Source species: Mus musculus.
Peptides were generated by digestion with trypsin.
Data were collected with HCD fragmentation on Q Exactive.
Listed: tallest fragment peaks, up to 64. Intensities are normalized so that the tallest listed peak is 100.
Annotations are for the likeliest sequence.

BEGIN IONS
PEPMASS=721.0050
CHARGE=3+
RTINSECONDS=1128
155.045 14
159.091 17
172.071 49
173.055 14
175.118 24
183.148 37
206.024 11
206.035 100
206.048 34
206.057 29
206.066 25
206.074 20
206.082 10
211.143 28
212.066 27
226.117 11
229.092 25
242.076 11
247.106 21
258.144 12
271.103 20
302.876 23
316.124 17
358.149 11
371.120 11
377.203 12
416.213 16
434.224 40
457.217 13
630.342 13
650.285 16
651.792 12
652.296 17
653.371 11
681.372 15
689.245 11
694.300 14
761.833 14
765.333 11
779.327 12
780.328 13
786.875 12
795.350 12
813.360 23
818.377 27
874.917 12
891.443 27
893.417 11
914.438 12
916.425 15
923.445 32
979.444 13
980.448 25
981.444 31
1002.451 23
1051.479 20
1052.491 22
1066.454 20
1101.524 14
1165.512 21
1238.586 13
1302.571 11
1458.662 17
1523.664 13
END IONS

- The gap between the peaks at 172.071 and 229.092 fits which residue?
  Observed difference: 57.021. Matching residue: glycine (G). Residue mass: 57.021.

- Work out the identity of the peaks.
  377.20 y3, 434.22 y4, 630.34 y6, 1066.45 y9, 1165.51 y10, 1302.57 y11, 651.79 y11²⁺, 761.83 y13²⁺, 818.38 y14²⁺, 874.92 y15²⁺, 923.45 y16²⁺, 172.07 b2, 229.09 b3, 316.12 b4, 258.14 y2-H2O, 416.21 y4-H2O, 1002.45 y9-CH4SO, 1101.52 y10-CH4SO, 1238.59 y11-CH4SO, 1458.66 y13-CH4SO, 891.44 y16-CH4SO²⁺, 914.44 y16-H2O²⁺, 155.05 b2-NH3, 212.07 b3-NH3, 358.15 internal GYH, 457.22 internal GYHV, 681.37 internal PIIGYH, 652.30 y11²⁺ 13C

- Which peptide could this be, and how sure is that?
  - NGGSPIIGYHVEM[Oxidation]C[Carbamidomethyl]PVGTEK - high, 99%

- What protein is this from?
  Titin (Ttn, A2ASS6), residues 16100 to 16119.

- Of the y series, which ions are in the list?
  y3, y4, y6, y9, y10, y11, y13, y14, y15 and y16.

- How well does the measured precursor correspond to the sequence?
  Expected m/z 721.0066; deviation -2.2 ppm.